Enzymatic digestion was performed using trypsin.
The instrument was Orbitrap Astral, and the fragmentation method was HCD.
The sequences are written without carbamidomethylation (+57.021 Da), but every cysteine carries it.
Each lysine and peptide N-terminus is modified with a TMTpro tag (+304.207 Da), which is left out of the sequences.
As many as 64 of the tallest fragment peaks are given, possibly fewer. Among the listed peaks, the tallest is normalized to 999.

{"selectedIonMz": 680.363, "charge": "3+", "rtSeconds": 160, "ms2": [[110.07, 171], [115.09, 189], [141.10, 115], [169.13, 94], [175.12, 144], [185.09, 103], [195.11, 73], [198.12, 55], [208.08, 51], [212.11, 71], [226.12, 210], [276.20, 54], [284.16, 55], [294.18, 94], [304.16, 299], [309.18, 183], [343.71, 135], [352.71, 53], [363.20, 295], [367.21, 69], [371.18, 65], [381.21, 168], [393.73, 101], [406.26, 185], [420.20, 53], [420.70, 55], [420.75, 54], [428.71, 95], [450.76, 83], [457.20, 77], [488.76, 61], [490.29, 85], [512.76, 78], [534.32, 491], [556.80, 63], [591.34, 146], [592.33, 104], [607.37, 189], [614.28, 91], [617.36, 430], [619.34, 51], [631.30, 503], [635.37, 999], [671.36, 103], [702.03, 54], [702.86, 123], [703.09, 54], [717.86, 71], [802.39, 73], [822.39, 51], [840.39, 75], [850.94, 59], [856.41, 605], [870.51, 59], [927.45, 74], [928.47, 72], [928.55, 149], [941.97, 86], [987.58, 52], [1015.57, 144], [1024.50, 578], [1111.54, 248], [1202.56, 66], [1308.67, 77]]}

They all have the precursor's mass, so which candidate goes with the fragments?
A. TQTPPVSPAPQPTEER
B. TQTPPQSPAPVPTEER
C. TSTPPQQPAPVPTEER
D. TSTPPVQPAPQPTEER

A fits best. Totals of matched b and y ions: 15 for A, 7 for B, 4 for C and 10 for D.

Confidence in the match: 99%
Peak annotations: 635.37: b3; 856.41: y7; 1024.50: y9; 631.30: y5; 534.32: b2; 617.36: b3-H2O; 304.16: y2; 1111.54: y10; 226.12: int(PQ); 607.37: a3; 406.26: b1; 381.21: int(PPVS); 928.55: b6; 1015.57: b7; 175.12: y1; 702.86: y13^2; 185.09: int(SP); 428.71: y7^2; 294.18: int(PPV); 614.28: y5-NH3; 512.76: y9^2; 927.45: y8; 195.11: int(PP); 371.18: y6-H2O^2; 284.16: int(PVS); 420.70: y7-NH3^2 M+1; 198.12: int(PQ-CO); 420.20: y7-NH3^2; 987.58: a7